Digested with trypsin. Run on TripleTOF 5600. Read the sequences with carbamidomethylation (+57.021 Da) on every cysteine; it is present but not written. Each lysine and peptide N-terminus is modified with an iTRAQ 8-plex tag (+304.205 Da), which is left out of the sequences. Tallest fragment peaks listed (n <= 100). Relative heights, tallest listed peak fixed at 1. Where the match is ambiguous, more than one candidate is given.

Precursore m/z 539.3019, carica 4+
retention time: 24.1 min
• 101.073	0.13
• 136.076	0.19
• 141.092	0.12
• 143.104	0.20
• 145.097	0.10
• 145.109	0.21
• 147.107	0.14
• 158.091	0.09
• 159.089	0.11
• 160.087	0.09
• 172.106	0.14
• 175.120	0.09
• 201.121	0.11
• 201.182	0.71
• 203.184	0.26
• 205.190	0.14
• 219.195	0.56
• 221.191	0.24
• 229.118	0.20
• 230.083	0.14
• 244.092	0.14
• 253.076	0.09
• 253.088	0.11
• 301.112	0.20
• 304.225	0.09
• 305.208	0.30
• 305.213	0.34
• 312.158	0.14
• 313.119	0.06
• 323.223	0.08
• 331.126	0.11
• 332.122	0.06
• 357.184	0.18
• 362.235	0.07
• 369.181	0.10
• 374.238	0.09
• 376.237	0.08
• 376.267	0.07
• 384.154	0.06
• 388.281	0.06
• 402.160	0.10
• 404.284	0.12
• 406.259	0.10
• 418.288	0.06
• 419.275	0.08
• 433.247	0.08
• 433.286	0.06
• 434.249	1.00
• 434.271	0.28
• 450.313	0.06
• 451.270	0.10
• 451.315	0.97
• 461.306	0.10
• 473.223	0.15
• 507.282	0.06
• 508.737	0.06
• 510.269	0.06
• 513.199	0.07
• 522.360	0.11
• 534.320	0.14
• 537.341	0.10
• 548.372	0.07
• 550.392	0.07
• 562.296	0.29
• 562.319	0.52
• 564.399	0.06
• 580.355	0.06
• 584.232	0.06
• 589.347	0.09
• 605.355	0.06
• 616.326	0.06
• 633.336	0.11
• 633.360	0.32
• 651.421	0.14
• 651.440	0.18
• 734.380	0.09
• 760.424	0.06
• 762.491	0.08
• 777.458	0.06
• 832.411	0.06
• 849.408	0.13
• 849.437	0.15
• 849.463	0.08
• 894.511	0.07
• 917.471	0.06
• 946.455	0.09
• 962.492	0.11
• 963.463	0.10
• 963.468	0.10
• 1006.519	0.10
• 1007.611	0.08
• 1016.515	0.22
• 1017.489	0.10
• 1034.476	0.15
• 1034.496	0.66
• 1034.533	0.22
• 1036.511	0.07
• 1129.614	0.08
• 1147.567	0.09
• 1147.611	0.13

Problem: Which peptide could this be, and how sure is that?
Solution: EQATDNAILDQISK
Certainty: secure

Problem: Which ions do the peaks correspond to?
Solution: 434.25 [b_1+]; 451.32 [y_1+]; 1034.50 [b_7+]; 562.32 [b_2+]; 305.21 [whole tag]; 633.36 [b_3+]; 1016.52 [b_7-H2O+]; 651.44 [y_3+]; 849.44 [b_5+]; 534.32 [a_2+]; 101.07 [imm. Q]; 1147.61 [b_8+]; 331.13 [internal TDN]; 963.47 [b_6+]; 1017.49 [b_7-NH3+]; 406.26 [a_1+]; 1006.52 [a_7+]; 946.46 [b_6-NH3+]; 1007.61 [y_6+]; 894.51 [y_5+]; 832.41 [b_5-NH3+]; 605.36 [a_3+]; 616.33 [b_3-NH3+]